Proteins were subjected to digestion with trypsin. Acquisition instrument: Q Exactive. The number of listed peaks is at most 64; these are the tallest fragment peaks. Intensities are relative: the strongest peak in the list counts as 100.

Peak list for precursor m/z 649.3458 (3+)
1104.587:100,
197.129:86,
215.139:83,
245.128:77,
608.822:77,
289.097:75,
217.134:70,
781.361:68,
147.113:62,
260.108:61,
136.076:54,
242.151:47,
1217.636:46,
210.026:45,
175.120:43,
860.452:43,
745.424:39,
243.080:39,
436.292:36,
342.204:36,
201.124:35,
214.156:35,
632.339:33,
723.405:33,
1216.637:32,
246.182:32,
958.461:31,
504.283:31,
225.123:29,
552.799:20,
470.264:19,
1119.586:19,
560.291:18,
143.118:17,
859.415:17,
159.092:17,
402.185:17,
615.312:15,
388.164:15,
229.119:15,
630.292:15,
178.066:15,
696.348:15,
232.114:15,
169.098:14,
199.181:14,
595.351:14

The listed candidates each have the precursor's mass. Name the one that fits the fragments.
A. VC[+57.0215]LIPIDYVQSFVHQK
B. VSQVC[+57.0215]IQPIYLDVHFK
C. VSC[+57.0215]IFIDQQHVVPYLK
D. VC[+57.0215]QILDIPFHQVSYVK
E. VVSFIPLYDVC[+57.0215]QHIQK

D, that is, VC[+57.0215]QILDIPFHQVSYVK.

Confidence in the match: high
Peaks accounted for:
1104.587 y9
147.113 y1
260.108 b2
136.076 imm. Y
860.452 y7
342.204 internal-ILD
723.405 y6
246.182 y2
552.799 y9^2+
470.264 internal-QILD
388.164 b3
696.348 internal-PFHQVS
232.114 a2
595.351 y5